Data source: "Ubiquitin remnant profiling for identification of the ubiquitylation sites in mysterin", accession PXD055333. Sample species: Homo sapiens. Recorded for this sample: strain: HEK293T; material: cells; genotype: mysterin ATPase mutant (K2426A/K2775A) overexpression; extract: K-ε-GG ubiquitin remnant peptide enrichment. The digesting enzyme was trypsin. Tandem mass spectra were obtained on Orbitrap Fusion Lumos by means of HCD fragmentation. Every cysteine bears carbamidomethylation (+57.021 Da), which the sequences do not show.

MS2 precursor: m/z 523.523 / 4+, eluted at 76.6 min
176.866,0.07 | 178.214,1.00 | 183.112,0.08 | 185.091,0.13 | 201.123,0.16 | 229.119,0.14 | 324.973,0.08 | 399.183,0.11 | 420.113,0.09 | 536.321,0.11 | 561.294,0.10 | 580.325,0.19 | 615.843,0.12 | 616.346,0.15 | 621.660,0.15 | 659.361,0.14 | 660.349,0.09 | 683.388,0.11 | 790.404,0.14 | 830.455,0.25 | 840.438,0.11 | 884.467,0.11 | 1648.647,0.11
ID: LDPSVDFSAFMK[+114.0429]HLK[+114.0429]K (very weak, 25%) / LDPSVDFSAFMKHLK[+114.0429]K[+114.0429] (very weak, 5%)
The peaks do not settle the modification site.
Observed mass: 2090.063 Da
Ion assignments (top candidate): 201.123 = a2+, 229.119 = b2+, 580.325 = y7++, 615.843 = y8++, 616.346 = y8++ iso1, 621.660 = y14+++, 659.361 = y9++, 790.404 = y11++